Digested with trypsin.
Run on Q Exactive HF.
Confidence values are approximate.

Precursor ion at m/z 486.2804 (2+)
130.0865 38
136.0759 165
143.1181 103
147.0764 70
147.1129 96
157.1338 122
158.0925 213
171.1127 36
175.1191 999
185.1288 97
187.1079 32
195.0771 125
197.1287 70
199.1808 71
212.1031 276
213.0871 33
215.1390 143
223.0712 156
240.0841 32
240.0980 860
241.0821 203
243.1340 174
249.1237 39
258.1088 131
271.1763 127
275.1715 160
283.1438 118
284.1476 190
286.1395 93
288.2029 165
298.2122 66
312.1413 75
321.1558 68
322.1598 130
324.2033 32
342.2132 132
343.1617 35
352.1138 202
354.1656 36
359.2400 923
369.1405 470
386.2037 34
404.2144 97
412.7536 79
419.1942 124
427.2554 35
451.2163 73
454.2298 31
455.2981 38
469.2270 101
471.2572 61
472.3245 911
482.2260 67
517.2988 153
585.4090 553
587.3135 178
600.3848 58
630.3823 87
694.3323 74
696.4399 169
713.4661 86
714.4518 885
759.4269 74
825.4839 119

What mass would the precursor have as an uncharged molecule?
(m/z − 1.00728) × 2 = 970.546 Da.

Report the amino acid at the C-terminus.
That is arginine (R).

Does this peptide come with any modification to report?
No, none.

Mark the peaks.
  175.1191 y1 +R
  288.2029 y2 +L
  359.2400 y3 +A
  472.3245 y4 +I
  585.4090 y5 +L
  714.4518 y6 +E
  258.1088 b2 +EQ
  158.0925 y1-NH3
  271.1763 y2-NH3
  342.2132 y3-NH3
  455.2981 y4-NH3
  696.4399 y6-H2O
  825.4839 y7-NH3
  412.7536 y7-H2O++
  240.0980 b2-H2O
  241.0821 b2-NH3
  369.1405 b3-H2O
  482.2260 b4-H2O
  157.1338 IA-CO internal
  185.1288 IA internal
  215.1390 EL-CO internal
  243.1340 EL internal
  298.2122 LIA internal
  427.2554 ELIA internal

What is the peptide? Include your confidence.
{"EQELIALR": 0.99}

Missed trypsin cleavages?
Zero missed sites.

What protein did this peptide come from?
Lipoxygenase (KK1_007736, A0A151U6X0), residues 175 to 182.

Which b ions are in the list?
b2.

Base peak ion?
The ion observed at m/z 175.1191 is y1. It represents the last residue (R), charge 1+.